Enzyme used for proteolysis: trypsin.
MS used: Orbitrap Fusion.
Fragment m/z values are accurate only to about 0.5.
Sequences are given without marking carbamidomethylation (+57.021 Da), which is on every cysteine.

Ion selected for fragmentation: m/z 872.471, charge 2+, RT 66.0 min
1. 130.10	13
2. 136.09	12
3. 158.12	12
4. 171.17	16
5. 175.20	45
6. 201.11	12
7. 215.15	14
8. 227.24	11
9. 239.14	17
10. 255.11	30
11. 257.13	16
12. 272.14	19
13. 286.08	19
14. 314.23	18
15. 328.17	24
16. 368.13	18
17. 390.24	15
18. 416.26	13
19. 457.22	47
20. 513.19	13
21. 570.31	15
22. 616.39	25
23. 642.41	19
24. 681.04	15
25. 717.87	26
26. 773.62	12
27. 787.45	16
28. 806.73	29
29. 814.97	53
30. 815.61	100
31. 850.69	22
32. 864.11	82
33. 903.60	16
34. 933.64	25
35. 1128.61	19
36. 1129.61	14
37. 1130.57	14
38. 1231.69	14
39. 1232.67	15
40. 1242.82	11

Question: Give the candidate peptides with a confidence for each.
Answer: DRLQTGNLTELINTR 99%

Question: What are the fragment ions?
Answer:
y(14)^2	814.97
y(1)	175.20
b(2)-NH3	255.11
y(5)	616.39
b(10)	1128.61
b(2)	272.14
b(3)-NH3	368.13
y(3)	390.24
y(10)	1130.57
b(10) iso1	1129.61
y(11)	1231.69
b(4)	513.19
y(1)-NH3	158.12

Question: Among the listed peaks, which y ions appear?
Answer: y1, y3, y5, y10, y11 and y14.

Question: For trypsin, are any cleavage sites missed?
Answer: 1 left uncut: after R2.